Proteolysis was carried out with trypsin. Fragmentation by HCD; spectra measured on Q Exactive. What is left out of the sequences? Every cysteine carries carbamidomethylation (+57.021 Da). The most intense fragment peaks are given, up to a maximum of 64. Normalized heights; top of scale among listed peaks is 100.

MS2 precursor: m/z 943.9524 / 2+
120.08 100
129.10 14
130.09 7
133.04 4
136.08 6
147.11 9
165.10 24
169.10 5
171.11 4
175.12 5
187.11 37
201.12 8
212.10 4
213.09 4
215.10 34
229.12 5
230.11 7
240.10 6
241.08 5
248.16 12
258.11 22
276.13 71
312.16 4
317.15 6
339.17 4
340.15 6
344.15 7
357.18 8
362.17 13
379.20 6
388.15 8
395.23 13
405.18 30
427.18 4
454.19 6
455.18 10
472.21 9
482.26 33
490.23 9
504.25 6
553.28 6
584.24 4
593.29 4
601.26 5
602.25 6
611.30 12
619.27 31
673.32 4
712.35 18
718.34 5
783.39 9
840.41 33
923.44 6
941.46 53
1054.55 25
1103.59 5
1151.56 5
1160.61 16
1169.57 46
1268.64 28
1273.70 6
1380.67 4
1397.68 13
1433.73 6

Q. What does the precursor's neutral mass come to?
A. Subtract 1.00728 from the m/z and multiply the result by 2: 1885.890 Da.

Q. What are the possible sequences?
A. DVFQEVDITGATESFTK, 0.99

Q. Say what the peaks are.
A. 147.11 = y1 +K; 248.16 = y2 +T; 395.23 = y3 +F; 482.26 = y4 +S; 611.30 = y5 +E; 712.35 = y6 +T; 783.39 = y7 +A; 840.41 = y8 +G; 941.46 = y9 +T; 1054.55 = y10 +I; 1169.57 = y11 +D; 1268.64 = y12 +V; 1397.68 = y13 +E; 215.10 = b2 +DV; 362.17 = b3 +F; 490.23 = b4 +Q; 619.27 = b5 +E; 718.34 = b6 +V; 129.10 = y1-H2O; 130.09 = y1-NH3; 593.29 = y5-H2O; 923.44 = y9-H2O; 1151.56 = y11-H2O; 601.26 = b5-H2O; 602.25 = b5-NH3; 187.11 = a2; 201.12 = EV-CO internal; 212.10 = TGA-H2O internal; 229.12 = EV internal; 230.11 = TGA internal; 240.10 = QE-H2O internal; 258.11 = QE internal; 276.13 = FQ internal; 339.17 = QEV-H2O internal; 344.15 = EVD internal; 357.18 = QEV internal; 405.18 = FQE internal; 472.21 = QEVD internal; 504.25 = VFQE internal; 120.08 = imm(F)

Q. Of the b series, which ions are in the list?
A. b2, b3, b4, b5 and b6.